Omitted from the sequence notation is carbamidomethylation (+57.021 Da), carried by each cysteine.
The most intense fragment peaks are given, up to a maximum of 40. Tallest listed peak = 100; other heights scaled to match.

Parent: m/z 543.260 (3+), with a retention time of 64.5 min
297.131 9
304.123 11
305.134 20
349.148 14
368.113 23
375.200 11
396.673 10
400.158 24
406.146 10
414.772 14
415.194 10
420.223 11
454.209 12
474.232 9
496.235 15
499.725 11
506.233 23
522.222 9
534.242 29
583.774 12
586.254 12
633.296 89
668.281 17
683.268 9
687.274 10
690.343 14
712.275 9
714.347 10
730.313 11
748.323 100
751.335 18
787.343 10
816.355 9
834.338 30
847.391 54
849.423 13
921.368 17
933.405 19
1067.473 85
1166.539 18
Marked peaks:
  748.32 y6
  633.30 y5
  1067.47 y9
  847.39 y7
  534.24 y9^2+
  400.16 internal HDF
  1166.54 y10
  496.24 y4
  349.15 b3
  583.77 y10^2+
  375.20 internal NFL
  730.31 y6-H2O
  415.19 y7-H2O^2+
Likeliest peptide: SNFLVGYVDHDFSK
Assignment confidence: 99%
PTMs: none
Chemical formula: C75H106N18O23
Calculated mass: 1626.7678 Da
Share of listed intensity explained: 56%
Bond coverage: 7 of 13
Precursor neutral mass: 1626.758 Da
Residues whose order the peaks leave open: S1-F3, G6-Y7, D11-K14

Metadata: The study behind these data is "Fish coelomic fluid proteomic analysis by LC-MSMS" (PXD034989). Protease: trypsin. Instrument for these spectra: timsTOF Pro.